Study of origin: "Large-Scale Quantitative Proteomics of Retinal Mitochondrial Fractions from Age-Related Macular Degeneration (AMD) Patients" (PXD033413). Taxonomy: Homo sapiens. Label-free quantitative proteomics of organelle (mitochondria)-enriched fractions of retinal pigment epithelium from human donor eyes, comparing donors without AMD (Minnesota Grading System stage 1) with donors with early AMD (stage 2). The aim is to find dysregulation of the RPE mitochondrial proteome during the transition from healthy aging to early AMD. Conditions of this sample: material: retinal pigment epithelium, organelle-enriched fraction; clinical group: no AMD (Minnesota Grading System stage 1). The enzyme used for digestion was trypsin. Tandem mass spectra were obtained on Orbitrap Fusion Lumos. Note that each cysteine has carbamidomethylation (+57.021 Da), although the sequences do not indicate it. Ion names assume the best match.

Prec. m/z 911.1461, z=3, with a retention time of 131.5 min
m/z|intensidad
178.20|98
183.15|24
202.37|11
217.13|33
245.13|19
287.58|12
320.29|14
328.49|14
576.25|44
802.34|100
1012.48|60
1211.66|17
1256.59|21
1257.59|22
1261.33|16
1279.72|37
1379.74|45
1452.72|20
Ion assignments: 576.25 y5 | 802.34 y7 +PE | 1012.48 y9 +PI | 1256.59 y11 +PF | 1452.72 y13 +PV | 1279.72 b13 | 245.13 internal-LM | 1257.59 y11 M+1
Assignment: SSKAVVHGILMGVPVPFPIPEPDGCK
Probability correct: 60%
Observed mass: 2730.416 Da